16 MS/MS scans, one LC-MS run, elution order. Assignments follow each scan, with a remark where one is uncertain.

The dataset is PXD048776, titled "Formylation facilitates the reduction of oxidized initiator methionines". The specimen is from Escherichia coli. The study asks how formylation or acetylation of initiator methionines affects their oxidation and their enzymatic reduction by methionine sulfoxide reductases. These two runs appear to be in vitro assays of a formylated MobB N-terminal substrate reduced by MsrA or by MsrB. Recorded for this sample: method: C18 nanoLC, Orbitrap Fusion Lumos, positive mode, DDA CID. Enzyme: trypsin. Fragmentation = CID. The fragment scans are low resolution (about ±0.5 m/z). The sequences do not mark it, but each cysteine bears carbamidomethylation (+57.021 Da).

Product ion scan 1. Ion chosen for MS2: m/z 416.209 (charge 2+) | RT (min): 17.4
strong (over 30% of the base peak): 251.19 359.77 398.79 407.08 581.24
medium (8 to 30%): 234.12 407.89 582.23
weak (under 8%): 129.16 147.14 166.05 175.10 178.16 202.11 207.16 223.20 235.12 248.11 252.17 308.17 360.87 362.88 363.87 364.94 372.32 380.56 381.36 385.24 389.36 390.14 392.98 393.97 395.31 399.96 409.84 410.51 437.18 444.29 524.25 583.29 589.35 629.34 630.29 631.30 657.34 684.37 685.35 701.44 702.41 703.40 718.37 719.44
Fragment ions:
y1: 175.10
y3: 395.31
y4: 524.25
y5: 581.24
y6: 718.37
y6^2+: 359.77
b2: 251.19
b3: 308.17
b2-NH3: 234.12
a2: 223.20
a6: 629.34
p-H2O^2+: 407.08
y5 13C: 582.23
y6 13C: 719.44
Peptide matches:
1. IHGEGYR (99%)

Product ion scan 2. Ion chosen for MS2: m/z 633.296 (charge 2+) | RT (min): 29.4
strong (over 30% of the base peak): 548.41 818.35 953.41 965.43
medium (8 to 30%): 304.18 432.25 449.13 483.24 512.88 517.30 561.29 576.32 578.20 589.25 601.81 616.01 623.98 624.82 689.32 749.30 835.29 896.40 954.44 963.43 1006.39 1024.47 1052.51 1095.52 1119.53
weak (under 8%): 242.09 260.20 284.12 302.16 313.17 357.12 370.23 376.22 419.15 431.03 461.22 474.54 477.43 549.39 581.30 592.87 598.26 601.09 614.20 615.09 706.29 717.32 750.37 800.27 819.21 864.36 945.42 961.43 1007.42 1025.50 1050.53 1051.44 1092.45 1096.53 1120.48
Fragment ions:
y2: 260.20
y6: 749.30
y7: 896.40
y8: 953.41
y9: 1024.47
y9^2+: 512.88
y10: 1095.52
y10^2+: 548.41
b3: 242.09
b4: 313.17
b5: 370.23
b6: 517.30
b10: 1006.39
b11: 1119.53
b7-NH3: 614.20
y6 13C: 750.37
y8 13C: 954.44
y9 13C: 1025.50
y10 13C: 1096.53
b11 13C: 1120.48
Peptide matches:
1. AVAAGM(ox)NPM(diox)DLK (85%)
2. none of these (15%)

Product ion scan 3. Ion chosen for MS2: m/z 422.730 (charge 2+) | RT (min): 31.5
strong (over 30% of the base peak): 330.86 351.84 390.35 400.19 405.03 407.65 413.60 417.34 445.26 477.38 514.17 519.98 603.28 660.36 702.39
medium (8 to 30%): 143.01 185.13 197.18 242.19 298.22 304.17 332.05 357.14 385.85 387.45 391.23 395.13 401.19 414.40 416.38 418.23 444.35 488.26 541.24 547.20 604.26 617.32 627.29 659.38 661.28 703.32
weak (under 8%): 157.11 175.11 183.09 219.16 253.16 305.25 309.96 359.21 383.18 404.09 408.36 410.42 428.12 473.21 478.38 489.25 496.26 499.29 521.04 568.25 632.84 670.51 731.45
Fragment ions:
y1: 175.11
y2: 304.17
y3: 417.34
y4: 488.26
y5: 603.28
y6: 702.39
y6^2+: 351.84
y7^2+: 387.45
b2: 143.01
b3: 242.19
b4: 357.14
b5: 428.12
b6: 541.24
y1-H2O: 157.11
p-H2O^2+: 413.60
y3 13C: 418.23
y4 13C: 489.25
y5 13C: 604.26
y6 13C: 703.32
Peptide matches:
1. AAVDALER (99%)

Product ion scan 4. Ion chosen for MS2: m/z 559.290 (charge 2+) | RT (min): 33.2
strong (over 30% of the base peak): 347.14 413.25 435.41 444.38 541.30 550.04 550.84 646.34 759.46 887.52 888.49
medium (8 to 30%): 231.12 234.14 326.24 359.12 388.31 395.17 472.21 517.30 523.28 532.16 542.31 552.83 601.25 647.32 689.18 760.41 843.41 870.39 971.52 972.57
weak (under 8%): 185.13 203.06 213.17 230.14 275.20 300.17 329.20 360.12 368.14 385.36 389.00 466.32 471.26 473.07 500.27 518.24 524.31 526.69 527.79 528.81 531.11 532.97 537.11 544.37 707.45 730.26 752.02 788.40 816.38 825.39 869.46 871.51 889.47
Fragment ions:
y2: 275.20
y3: 388.31
y4: 517.30
y5: 646.34
y6: 759.46
y7: 887.52
y7^2+: 444.38
b2: 231.12
b3: 359.12
b4: 472.21
b5: 601.25
b6: 730.26
b7: 843.41
b8: 971.52
y7-H2O: 869.46
y7-NH3: 870.39
b2-H2O: 213.17
b7-H2O: 825.39
a2: 203.06
p-H2O^2+: 550.04
b3 13C: 360.12
b4 13C: 473.07
y4 13C: 518.24
y5 13C: 647.32
y6 13C: 760.41
y7-NH3 13C: 871.51
y7 13C: 888.49
b8 13C: 972.57
Peptide matches:
1. TQ(deam)QIEELQK (95%)

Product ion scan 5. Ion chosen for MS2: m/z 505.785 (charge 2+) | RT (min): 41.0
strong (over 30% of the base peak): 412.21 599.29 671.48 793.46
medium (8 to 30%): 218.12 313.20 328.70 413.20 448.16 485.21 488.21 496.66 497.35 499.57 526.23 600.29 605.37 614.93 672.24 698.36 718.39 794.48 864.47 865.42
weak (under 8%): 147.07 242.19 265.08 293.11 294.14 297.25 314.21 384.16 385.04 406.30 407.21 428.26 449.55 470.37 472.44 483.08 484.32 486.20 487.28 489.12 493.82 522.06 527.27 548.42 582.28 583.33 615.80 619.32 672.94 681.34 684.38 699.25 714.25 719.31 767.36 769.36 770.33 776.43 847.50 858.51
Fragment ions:
y1: 147.07
y2: 218.12
y4: 428.26
y5: 485.21
y6: 599.29
y7: 698.36
y8: 769.36
b3: 242.19
b4: 313.20
b5: 412.21
b6: 526.23
b7: 583.33
b9: 793.46
b10: 864.47
y6-NH3: 582.28
y7-NH3: 681.34
b9-NH3: 776.43
b10-NH3: 847.50
p-H2O^2+: 496.66
b5 13C: 413.20
y5 13C: 486.20
b6 13C: 527.27
y6 13C: 600.29
y7 13C: 699.25
b9 13C: 794.48
b10 13C: 865.42
Peptide matches:
1. AVAAVNGPIAQ (99%)

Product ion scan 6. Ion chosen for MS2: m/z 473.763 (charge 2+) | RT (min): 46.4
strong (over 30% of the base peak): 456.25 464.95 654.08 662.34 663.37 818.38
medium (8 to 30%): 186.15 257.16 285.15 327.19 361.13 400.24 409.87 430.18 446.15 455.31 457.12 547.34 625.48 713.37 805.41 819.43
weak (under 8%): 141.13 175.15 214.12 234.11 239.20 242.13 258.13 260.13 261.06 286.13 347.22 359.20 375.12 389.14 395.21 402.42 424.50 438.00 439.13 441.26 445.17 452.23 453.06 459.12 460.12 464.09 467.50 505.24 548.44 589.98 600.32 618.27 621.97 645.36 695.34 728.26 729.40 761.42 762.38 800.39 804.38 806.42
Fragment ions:
y2: 234.11
y3: 347.22
y5: 547.34
y6: 662.34
y7: 761.42
y8: 818.38
y8^2+: 409.87
b3: 186.15
b4: 285.15
b5: 400.24
b7: 600.32
b8: 713.37
b9: 800.39
y6-NH3: 645.36
b8-H2O: 695.34
a4: 257.16
p-H2O^2+: 464.95
y5 13C: 548.44
y6 13C: 663.37
y7 13C: 762.38
y8 13C: 819.43
Peptide matches:
1. GAGVDSILSK (99%)

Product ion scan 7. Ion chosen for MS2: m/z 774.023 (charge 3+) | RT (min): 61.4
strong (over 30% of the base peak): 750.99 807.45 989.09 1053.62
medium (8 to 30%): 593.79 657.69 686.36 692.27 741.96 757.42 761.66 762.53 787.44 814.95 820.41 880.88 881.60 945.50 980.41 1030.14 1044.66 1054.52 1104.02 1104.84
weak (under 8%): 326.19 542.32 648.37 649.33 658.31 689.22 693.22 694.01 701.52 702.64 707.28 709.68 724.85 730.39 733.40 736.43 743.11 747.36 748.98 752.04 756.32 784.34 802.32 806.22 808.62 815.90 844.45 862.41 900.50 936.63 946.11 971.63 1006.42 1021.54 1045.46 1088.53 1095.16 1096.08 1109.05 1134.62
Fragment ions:
y6: 692.27
y10^2+: 593.79
y11^2+: 657.69
y12^2+: 750.99
y14^2+: 880.88
y16^2+: 989.09
y17^2+: 1053.62
y18^2+: 1104.02
b6: 707.28
b7: 820.41
b8: 1006.42
b9: 1134.62
b12^2+: 757.42
b13^2+: 814.95
b17^2+: 1030.14
y12-H2O^2+: 741.96
y17-H2O^2+: 1044.66
b3-H2O: 326.19
b5-H2O: 542.32
y7 or y13^2+: 807.45
y6 13C: 693.22
Peptide matches:
1. ITESEFLWQHNQDPM(diox)AVDK (85%)
2. none of these (15%)

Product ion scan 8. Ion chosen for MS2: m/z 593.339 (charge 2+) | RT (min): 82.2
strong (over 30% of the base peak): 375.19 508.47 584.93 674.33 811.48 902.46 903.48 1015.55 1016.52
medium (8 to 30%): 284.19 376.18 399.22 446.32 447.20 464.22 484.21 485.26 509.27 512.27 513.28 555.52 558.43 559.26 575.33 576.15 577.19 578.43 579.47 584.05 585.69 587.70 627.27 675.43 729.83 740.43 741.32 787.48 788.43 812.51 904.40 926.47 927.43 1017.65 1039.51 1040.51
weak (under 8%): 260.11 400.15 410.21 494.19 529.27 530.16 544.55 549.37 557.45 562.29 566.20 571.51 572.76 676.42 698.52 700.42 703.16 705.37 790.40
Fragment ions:
y2: 260.11
y3: 375.19
y4: 446.32
y5: 559.26
y6: 674.33
y7: 787.48
y8: 902.46
y9: 1015.55
y9^2+: 508.47
b3: 284.19
b4: 399.22
b5: 512.27
b6: 627.27
b7: 740.43
b8: 811.48
b9: 926.47
b10: 1039.51
b5-H2O: 494.19
y3 13C: 376.18
b5 13C: 513.28
y6 13C: 675.43
b7 13C: 741.32
b8 13C: 812.51
y8 13C: 903.48
b9 13C: 927.43
y9 13C: 1016.52
b10 13C: 1040.51
Peptide matches:
1. AVIDIDLADIK (99%)

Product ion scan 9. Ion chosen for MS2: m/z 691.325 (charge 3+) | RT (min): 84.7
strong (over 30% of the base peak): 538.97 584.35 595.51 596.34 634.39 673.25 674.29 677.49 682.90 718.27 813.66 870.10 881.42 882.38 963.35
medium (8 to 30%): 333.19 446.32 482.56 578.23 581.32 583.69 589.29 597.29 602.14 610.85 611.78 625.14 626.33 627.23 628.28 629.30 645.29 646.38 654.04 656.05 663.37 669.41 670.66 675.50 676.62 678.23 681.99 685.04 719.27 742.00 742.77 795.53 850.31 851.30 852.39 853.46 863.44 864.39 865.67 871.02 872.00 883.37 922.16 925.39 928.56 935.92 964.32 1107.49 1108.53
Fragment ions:
y2: 333.19
y3: 446.32
y5: 646.38
y7: 850.31
y8: 963.35
y8^2+: 482.56
y10^2+: 595.51
y15^2+: 935.92
b5: 589.29
b6: 718.27
b7: 881.42
b9: 1107.49
b10^2+: 610.85
b6 13C: 719.27
b7 13C: 882.38
y8 13C: 964.32
Peptide matches:
1. SLECVEYPELGM(ox)EAIWK as its M+2 isotope (99%)

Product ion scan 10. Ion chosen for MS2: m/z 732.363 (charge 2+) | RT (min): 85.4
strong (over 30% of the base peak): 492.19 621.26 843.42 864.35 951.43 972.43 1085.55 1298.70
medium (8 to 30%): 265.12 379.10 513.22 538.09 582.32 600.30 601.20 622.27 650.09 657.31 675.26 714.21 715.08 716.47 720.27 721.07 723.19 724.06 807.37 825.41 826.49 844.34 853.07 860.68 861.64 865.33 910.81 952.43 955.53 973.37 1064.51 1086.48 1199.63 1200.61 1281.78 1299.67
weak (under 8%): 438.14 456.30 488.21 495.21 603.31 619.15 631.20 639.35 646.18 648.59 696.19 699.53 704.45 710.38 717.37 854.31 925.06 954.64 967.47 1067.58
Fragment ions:
y2: 265.12
y3: 379.10
y4: 492.19
y5: 621.26
y6: 807.37
y7: 864.35
y8: 951.43
y9: 1064.51
b5: 513.22
b6: 600.30
b7: 657.31
b8: 843.42
b9: 972.43
b10: 1085.55
b11: 1199.63
b12: 1298.70
y5-H2O: 603.31
b5-H2O: 495.21
b6-H2O: 582.32
b7-H2O: 639.35
b8-H2O: 825.41
b10-H2O: 1067.58
p-H2O^2+: 723.19
b6 13C: 601.20
y5 13C: 622.27
b8 13C: 844.34
y7 13C: 865.33
y8 13C: 952.43
b9 13C: 973.37
b10 13C: 1086.48
b11 13C: 1200.61
b12 13C: 1299.67
Peptide matches:
1. LASQLSGWELNVM(ox) (99%)

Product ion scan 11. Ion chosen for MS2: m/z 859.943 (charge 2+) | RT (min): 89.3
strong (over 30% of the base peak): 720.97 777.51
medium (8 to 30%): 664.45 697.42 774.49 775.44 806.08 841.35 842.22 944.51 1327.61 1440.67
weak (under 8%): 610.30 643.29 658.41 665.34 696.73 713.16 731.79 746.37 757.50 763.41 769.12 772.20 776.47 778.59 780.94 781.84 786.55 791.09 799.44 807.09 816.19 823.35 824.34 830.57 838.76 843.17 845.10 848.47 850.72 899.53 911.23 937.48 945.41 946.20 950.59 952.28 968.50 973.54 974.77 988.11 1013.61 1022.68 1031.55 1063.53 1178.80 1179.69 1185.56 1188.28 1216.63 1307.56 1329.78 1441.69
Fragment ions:
y8: 775.44
y12: 1307.56
b8: 944.51
b11: 1185.56
b13: 1327.61
b14: 1440.67
y8-H2O: 757.50
b7-NH3: 799.44
y8 13C: 776.47
b8 13C: 945.41
b14 13C: 1441.69
Peptide matches:
1. QALVEQM(ox)QPGSAALIF (90%)

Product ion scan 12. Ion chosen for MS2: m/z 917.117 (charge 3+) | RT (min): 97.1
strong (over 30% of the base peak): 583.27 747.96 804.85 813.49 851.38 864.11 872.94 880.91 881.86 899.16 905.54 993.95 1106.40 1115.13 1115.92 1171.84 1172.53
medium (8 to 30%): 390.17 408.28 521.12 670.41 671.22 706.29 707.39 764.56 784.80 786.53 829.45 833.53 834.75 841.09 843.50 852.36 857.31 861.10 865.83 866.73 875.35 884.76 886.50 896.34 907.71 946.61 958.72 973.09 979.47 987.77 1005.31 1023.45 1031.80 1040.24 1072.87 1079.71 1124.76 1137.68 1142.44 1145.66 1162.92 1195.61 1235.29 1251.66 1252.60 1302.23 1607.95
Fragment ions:
y3: 408.28
y4: 521.12
y6: 707.39
y7: 764.56
y8: 851.38
y9: 979.47
y10: 1142.44
b5: 583.27
b6: 670.41
b10: 1023.45
b11: 1124.76
b12: 1195.61
b15^2+: 747.96
b16: 1607.95
b16^2+: 804.85
b19^2+: 993.95
b21^2+: 1079.71
b22^2+: 1115.13
b23^2+: 1171.84
b24^2+: 1251.66
b25^2+: 1302.23
y3-H2O: 390.17
b22-H2O^2+: 1106.40
b23-H2O^2+: 1162.92
y8 13C: 852.36
Peptide matches:
1. IINEISPAANTALEGLYQSGDALCTQ (90%)

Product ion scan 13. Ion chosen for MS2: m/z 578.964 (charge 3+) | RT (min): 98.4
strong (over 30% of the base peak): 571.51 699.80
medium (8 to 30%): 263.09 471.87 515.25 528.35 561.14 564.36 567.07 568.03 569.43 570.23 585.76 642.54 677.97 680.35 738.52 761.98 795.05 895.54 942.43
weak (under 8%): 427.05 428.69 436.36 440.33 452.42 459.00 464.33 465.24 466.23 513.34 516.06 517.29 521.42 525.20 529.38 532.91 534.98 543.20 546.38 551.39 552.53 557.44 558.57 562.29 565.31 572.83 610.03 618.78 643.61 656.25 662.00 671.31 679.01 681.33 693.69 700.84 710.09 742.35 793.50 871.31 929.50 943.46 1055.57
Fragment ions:
y4: 517.29
y5: 680.35
y6: 793.50
y9^2+: 532.91
y13^2+: 761.98
b6: 671.31
b7: 742.35
b8: 871.31
b9: 942.43
b9^2+: 471.87
b10: 1055.57
b10^2+: 528.35
b13^2+: 738.52
b14^2+: 795.05
y5 13C: 681.33
b9 13C: 943.46
Peptide matches:
1. VIEDDVAEALYQELK (90%)

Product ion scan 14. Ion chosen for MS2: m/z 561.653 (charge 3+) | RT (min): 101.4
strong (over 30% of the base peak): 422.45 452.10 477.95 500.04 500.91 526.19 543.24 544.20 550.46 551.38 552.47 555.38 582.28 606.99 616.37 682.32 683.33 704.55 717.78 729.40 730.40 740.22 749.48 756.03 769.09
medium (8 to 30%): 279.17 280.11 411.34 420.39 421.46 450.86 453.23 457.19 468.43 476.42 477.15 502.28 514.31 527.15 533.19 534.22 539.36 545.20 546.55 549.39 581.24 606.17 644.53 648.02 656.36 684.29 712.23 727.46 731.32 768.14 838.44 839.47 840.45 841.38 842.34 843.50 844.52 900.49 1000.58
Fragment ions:
y4: 502.28
y5: 616.37
y6: 729.40
y9^2+: 514.31
y15^2+: 756.03
b6: 500.04
b8: 656.36
b9: 727.46
b10: 841.38
b11^2+: 477.95
b12^2+: 534.22
b14^2+: 648.02
b15^2+: 704.55
b16^2+: 769.09
b13-H2O^2+: 582.28
y6 13C: 730.40
Peptide matches:
1. ATAGQAGVANLLNLIEK (99%)

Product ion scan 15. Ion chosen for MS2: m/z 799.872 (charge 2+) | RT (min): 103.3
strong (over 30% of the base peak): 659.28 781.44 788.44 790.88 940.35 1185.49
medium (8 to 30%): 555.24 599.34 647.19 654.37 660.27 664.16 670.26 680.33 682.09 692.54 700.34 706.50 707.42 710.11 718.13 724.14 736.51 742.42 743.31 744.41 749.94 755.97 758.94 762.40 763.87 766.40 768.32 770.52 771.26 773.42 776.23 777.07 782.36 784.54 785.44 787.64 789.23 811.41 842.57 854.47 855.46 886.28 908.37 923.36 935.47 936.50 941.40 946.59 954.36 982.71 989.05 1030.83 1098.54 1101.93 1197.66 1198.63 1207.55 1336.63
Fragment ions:
y6: 659.28
y7: 788.44
y8: 935.47
y9: 1098.54
y10: 1185.49
b6: 664.16
b7: 811.41
b8: 940.35
b11: 1207.55
b12: 1336.63
b6-NH3: 647.19
b8-NH3: 923.36
p-H2O^2+: 790.88
y6 13C: 660.27
y8 13C: 936.50
b8 13C: 941.40
Peptide matches:
1. GNEISYFEPGLEPF (99%)

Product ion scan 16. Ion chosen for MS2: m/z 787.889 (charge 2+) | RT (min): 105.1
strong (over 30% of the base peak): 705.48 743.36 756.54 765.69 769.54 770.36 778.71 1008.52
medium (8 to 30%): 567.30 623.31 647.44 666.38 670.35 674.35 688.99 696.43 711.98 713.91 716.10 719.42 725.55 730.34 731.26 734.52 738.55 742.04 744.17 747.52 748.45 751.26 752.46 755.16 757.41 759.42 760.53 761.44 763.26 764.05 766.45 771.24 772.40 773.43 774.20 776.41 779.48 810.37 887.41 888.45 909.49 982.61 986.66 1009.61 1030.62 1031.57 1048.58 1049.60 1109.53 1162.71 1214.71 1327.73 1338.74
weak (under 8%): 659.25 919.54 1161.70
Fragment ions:
y5: 567.30
y6: 666.38
b6: 647.44
b8: 909.49
b9: 1008.52
b10: 1109.53
b12: 1338.74
p-H2O^2+: 778.71
b9 13C: 1009.61
Peptide matches:
1. VAFIDTDFVTTQAF (70%)
2. none of these (30%)